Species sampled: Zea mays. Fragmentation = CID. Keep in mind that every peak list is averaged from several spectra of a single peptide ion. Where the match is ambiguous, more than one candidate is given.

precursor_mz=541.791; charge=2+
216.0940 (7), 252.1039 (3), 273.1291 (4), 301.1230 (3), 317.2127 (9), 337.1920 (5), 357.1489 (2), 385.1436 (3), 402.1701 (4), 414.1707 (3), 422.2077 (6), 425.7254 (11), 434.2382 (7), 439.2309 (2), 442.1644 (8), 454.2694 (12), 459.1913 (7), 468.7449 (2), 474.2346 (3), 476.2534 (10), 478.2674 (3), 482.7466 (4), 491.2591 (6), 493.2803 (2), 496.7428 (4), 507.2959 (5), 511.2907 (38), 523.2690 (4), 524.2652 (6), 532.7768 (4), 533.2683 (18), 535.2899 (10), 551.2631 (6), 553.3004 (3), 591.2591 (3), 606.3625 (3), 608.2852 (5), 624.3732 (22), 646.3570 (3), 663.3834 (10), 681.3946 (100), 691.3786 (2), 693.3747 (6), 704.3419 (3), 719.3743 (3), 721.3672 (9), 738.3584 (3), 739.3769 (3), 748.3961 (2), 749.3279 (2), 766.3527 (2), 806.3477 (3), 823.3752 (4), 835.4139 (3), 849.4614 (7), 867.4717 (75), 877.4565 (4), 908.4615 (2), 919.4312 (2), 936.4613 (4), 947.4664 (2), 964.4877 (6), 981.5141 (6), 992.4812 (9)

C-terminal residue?
Lysine, symbol K.

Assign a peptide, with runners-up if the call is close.
TNWGIGHGLK
ID confidence: 99%
Lower-ranked matches: none

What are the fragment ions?
y7 (681.3946); y8 (867.4717); y5 (511.2907); y6 (624.3732); precursor-NH3++ (533.2683); y4 (454.2694); y8-NH3++ (425.7254); y3 (317.2127); b4-NH3 (442.1644); y8++ (434.2382); b2 (216.0940); b4 (459.1913); y9 (981.5141); y9-NH3 (964.4877); y9++ (491.2591); b9 (936.4613); precursor-H2O++ (532.7768); y9-NH3++ (482.7466); internal NW-CO (273.1291); b3 (402.1701); b8 (823.3752); b8-NH3 (806.3477); b3-NH3 (385.1436); internal GHG (252.1039); internal NW (301.1230); a7 (738.3584); b9-NH3 (919.4312); b7 (766.3527); a9 (908.4615); b7-NH3 (749.3279)

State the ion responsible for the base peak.
m/z 681.3946 is y7: the last 7 residues (GIGHGLK), charge 1+.